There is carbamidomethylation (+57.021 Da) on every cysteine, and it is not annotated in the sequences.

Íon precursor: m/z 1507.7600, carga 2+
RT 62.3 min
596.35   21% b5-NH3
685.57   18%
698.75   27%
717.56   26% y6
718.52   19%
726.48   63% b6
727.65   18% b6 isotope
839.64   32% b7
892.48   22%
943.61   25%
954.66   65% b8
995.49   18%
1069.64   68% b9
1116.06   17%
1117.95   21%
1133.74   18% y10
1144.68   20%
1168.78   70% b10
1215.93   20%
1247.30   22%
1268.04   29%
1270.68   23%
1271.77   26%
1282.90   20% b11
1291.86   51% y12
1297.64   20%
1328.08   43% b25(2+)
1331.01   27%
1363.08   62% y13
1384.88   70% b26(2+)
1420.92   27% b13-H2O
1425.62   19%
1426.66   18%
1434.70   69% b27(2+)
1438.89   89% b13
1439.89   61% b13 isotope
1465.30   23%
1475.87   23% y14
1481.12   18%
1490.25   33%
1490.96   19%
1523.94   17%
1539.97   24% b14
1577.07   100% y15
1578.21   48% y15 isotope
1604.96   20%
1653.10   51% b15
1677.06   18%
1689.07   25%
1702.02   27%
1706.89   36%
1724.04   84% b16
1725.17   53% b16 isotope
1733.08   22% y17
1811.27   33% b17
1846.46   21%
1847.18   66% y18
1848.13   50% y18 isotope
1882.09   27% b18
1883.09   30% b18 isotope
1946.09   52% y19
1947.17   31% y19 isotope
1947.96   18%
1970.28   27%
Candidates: {"HIYAQIIDDVNGVTLASASTLDKDLNVE": "99%"}
Formula: C131H212N34O47
Theoretical neutral mass: 3013.5244 Da
Precursor error: -6.3 ppm
Bonds covered: 16 of 27
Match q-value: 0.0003
Protein's organism: Bacillus subtilis
Precursor neutral mass: 3013.505 Da
Cleavage: one end was not made by the enzyme

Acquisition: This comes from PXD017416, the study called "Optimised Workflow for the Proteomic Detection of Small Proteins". The sample was prepared from Bacillus subtilis subsp. subtilis str. 168. The sample: strain: 168 trp+; material: cells (intracellular proteins); extract: Arg-C digest; method: LTQ Orbitrap Elite, CID. The fragments were produced by CID. MS2 resolution: low (0.5 m/z tolerance).